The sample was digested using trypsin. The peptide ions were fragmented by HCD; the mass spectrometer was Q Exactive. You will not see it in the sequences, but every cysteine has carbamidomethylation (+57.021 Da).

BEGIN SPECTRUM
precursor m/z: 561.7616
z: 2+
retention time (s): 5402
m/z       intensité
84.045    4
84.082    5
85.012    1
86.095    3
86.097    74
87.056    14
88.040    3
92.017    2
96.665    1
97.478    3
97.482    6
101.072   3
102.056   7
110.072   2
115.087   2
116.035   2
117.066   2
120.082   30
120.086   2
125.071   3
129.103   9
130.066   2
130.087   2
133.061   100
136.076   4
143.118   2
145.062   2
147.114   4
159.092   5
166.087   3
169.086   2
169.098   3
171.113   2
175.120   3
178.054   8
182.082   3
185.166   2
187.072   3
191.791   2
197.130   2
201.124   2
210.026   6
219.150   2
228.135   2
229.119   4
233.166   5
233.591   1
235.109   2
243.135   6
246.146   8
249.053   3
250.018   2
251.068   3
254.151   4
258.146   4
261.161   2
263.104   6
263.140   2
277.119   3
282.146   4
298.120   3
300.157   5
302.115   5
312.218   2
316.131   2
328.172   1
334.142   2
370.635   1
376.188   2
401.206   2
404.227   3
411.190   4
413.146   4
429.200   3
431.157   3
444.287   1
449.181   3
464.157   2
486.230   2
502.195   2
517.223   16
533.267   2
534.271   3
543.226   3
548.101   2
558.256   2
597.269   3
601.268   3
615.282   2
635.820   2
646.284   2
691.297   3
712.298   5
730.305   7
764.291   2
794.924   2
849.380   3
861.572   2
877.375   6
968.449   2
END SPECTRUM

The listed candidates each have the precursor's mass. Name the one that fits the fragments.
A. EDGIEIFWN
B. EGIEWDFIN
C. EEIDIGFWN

Select B (EGIEWDFIN). Count the b and y ions that match: 1 for A, 8 for B and 1 for C.

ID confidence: 99%
Annotated peaks: 133.061 y1, 86.097 imm(L/I), 120.082 imm(F), 87.056 imm(N), 246.146 y2, 730.305 b6, 102.056 a1, 877.375 b7, 263.104 int. DF, 243.135 int. IE, 159.092 imm(W), 300.157 b3, 712.298 b6-H2O, 302.115 int. WD, 233.166 int. FI-CO, 411.190 b4-H2O, 84.045 imm(E-H2O), 413.146 int. EWD-H2O, 229.119 y2-NH3, 282.146 b3-H2O, 431.157 int. EWD, 187.072 b2, 429.200 b4, 298.120 int. EW-H2O, 849.380 a7, 449.181 int. WDF, 88.040 imm(D), 597.269 b5-H2O, 615.282 b5, 171.113 int. GI, 316.131 int. EW, 376.188 y3-NH3, 116.035 y1-NH3, 401.206 a4, 143.118 int. GI-CO, 261.161 int. FI, 235.109 int. DF-CO, 228.135 y2-H2O